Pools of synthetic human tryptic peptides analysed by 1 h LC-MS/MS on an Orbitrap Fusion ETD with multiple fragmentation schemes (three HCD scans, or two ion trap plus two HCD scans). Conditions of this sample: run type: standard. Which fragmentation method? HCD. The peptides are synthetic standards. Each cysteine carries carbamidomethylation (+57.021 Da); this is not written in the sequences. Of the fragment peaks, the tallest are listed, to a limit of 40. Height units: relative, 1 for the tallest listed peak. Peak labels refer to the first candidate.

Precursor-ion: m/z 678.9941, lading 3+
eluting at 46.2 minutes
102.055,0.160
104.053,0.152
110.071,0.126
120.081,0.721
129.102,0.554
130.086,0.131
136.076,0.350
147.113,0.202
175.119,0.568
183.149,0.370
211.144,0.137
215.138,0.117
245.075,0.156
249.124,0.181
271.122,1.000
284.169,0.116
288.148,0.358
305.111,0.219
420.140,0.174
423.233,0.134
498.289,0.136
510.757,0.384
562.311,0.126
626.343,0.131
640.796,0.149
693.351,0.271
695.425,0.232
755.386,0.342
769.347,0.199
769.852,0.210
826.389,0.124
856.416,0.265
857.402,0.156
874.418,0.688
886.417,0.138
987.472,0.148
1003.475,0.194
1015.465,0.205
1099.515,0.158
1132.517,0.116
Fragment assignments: y1 +R at 175.119 | y3 +TF at 423.233 | y7++ at 510.757 | y9++ +ME at 640.796 | y11++ +QE at 769.347 | y13++ +PI at 874.418 | b2 +MR at 288.148 | b4 +PI at 498.289 | b5 +Q at 626.343 | b6 +E at 755.386 | b7 +M at 886.417 | b8 +E at 1015.465 | b13++ at 857.402 | y4-NH3 at 562.311 | y5-NH3 at 693.351 | y6-NH3 at 856.416 | y7-NH3 at 1003.475 | y8-NH3 at 1132.517 | b2-NH3 at 271.122 | a8 at 987.472 | int(PI-CO) at 183.149 | int(PI) at 211.144 | int(TF) at 249.124 | immonium E at 102.055 | immonium M at 104.053 | immonium F at 120.081 | immonium Y at 136.076 | y11++ M+1 at 769.852
Best hit: MRPIQEMEFYMRTFR
Reliability: secure, 99%
Modified residues: none
Elemental formula: C90H139N25O23S3
Error: -1.6 ppm
Matched intensity: 78%
Measured neutral mass: 2033.960 Da
Residues whose order the peaks leave open: M1-R2, P3-I4, F9-R12